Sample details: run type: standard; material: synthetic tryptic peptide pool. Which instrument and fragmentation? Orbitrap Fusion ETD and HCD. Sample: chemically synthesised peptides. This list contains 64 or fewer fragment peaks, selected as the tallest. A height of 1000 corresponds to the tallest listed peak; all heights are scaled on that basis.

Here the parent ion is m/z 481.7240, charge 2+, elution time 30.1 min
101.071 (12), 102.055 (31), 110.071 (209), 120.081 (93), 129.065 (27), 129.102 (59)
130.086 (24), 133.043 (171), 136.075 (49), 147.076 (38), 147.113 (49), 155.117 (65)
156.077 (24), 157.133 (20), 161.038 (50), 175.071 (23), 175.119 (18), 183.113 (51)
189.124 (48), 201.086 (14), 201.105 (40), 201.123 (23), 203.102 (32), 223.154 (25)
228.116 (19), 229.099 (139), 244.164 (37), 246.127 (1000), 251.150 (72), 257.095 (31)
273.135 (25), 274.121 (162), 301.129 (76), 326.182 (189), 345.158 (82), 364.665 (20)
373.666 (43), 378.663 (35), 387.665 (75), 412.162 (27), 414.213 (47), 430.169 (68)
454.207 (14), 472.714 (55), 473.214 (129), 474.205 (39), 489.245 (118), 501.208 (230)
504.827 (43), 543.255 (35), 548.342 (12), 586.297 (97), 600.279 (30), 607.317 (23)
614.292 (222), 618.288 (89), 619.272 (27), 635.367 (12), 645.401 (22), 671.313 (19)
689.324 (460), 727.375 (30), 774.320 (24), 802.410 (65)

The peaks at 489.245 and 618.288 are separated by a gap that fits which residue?
The peaks are 129.043 apart, matching glutamate (E) with residue mass 129.043.

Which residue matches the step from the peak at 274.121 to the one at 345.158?
Gap of 71.037 observed, consistent with residue mass 71.037 for alanine (A).

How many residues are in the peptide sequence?
It has 8 residues.

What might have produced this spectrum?
C(cam)LAEYHLG
How sure: firm, 99%

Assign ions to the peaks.
102.055 → imm. E
110.071 → imm. H
133.043 → a1
136.075 → imm. Y
189.124 → y2
201.086 → internal AE
223.154 → internal HL-CO
246.127 → a2
251.150 → internal HL
273.135 → internal YH-CO
274.121 → b2
301.129 → internal YH
326.182 → y3
345.158 → b3
378.663 → b6-H2O²⁺
387.665 → b6²⁺
412.162 → internal EYH-H2O
414.213 → internal YHL
430.169 → internal EYH
472.714 → parent-H2O²⁺
473.214 → parent-NH3²⁺
474.205 → b4
489.245 → y4
501.208 → internal AEYH
543.255 → internal EYHL
600.279 → y5-H2O
618.288 → y5
671.313 → y6-H2O
689.324 → y6
774.320 → b6
802.410 → y7

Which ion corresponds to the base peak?
The peak at m/z 246.127 is a2: the first 2 residues (CL), charge 1+, minus CO.

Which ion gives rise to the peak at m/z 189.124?
m/z 189.124 = y2; the last 2 residues (LG), charge 1+.

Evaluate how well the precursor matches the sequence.
With a calculated m/z of 481.7237, the error comes to +0.7 ppm.